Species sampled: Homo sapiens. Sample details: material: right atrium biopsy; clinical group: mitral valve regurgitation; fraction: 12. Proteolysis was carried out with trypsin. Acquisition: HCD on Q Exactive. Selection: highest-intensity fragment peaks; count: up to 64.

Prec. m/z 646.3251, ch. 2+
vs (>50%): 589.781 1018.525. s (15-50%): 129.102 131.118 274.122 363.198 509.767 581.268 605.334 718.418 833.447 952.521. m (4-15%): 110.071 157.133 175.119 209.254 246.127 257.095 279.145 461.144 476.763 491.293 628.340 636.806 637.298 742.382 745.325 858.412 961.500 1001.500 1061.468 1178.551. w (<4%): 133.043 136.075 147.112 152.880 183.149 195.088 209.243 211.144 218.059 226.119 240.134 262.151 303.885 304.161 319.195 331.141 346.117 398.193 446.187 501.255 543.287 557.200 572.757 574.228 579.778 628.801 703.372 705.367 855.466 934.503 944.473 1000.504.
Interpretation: LC(+57.02)GQDLNKTSR
ID confidence: 99%
Next best: none
Molecular formula: C51H90N18O19S
Matched intensity: 58%
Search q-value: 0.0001
Taxon: Homo sapiens
Peak identities: {"1018.525": "y9", "589.781": "y10 2+", "833.447": "y7", "718.418": "y6", "274.122": "b2", "363.198": "y3", "581.268": "y10-NH3 2+", "509.767": "y9 2+", "605.334": "y5", "175.119": "y1", "246.127": "a2", "1178.551": "y10", "961.500": "y8", "1001.500": "y9-NH3", "491.293": "y4", "461.144": "internal C(+57.02)GQD", "262.151": "y2", "218.059": "internal C(+57.02)G", "346.117": "internal C(+57.02)GQ", "574.228": "b5", "501.255": "y9-NH3 2+", "133.043": "Imm-C(cam)", "557.200": "b5-NH3", "944.473": "y8-NH3", "331.141": "b3"}